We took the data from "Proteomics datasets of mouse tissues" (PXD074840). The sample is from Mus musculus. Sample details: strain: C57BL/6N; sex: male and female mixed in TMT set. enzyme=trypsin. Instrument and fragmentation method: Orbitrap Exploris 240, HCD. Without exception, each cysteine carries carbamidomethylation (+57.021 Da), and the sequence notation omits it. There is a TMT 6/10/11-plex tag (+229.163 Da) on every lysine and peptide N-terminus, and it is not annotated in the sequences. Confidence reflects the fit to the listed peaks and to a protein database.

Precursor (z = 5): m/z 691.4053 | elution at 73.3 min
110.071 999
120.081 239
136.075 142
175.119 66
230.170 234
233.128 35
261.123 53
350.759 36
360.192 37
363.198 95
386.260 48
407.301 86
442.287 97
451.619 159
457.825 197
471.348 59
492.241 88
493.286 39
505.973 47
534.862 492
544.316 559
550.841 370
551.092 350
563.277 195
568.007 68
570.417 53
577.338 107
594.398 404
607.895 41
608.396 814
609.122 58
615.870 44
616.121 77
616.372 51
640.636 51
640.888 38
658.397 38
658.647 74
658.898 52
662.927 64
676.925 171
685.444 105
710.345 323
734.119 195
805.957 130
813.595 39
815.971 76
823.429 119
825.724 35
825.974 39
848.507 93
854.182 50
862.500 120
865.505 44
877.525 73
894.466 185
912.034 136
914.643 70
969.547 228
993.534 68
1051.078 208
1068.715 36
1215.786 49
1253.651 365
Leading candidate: KLLTPGFHYDVLKPYVAIFAESTR
Chance of being right: 0.99
Molecular formula: C156[13C]12H261N34[15N]3O40; Calculated mass: 3451.9840 Da; Error: +1.8 ppm; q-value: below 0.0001; Source protein: Cytochrome P450 4B1 (Cyp4b1, Q64462); Residues the ladder does not order: K1-L2, P5-G6, P14-Y15, S22-T23
Explained peaks:
110.07 immonium H
120.08 immonium F
136.08 immonium Y
175.12 y1
230.17 tag ion
233.13 internal PY-CO
261.12 internal PY
350.76 b2^2
360.19 internal PYV
363.20 y3
407.30 b3^2
451.62 b8^3
457.83 b4^2
471.35 internal LK
492.24 y4
505.97 b9^3
534.86 b6^2
544.32 b10^3
563.28 y5
570.42 internal VLK
577.34 b11^3
608.40 b7^2
676.93 b8^2
685.44 internal DVLK
710.35 y6
734.12 b13^3
805.96 y12^2
813.60 b3
815.97 b10^2
823.43 y7
862.50 y13^2
865.51 b11^2
877.53 b17^3
894.47 y8
912.03 y14^2
914.64 b4
969.55 y15^2
993.53 y9
1051.08 y16^2
1068.72 b6
1215.79 b7
1253.65 y11